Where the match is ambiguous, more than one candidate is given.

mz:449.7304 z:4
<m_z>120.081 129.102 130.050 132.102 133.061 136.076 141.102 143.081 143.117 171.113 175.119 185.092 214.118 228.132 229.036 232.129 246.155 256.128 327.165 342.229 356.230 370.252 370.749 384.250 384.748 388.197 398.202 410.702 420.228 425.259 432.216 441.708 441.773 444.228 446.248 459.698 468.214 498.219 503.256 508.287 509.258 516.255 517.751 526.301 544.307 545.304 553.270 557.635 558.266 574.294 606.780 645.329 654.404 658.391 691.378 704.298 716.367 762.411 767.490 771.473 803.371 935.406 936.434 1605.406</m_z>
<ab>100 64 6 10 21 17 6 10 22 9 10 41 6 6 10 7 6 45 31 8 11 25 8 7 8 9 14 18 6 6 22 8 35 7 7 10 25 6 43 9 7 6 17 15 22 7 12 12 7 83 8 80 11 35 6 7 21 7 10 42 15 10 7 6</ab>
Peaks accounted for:
y1: 133.061
y2: 232.129
y7++: 410.702
y8++: 468.214
y9++: 517.751
y10++: 553.270
b3: 356.230
b5: 544.307
b6: 691.378
b7: 762.411
y2-H2O: 214.118
y7-NH3: 803.371
y8-NH3++: 459.698
b5-H2O: 526.301
F immonium: 120.081
Possible peptides:
  KNLSTFAVDGKDC(+57.02)KVN, 0.99
Modifications: carbamidomethylation on C13
Chemical formula: C76H126N22O26S
Calculated monoisotopic mass: 1794.8934 Da
Share of listed intensity explained: 25%
Cleavages seen: 8 of 15
Protein match: Glutamine amidotransferase-like class 1 domain-containing protein 3, mitochondrial (GATD3, P0DPI2)
Location: 141-156

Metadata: Organism of origin: Homo sapiens. Sample conditions: material: frontal cortex; clinical group: Alzheimer's disease. enzyme=Lys-N. Fragment spectra were generated by HCD and measured on Orbitrap Eclipse.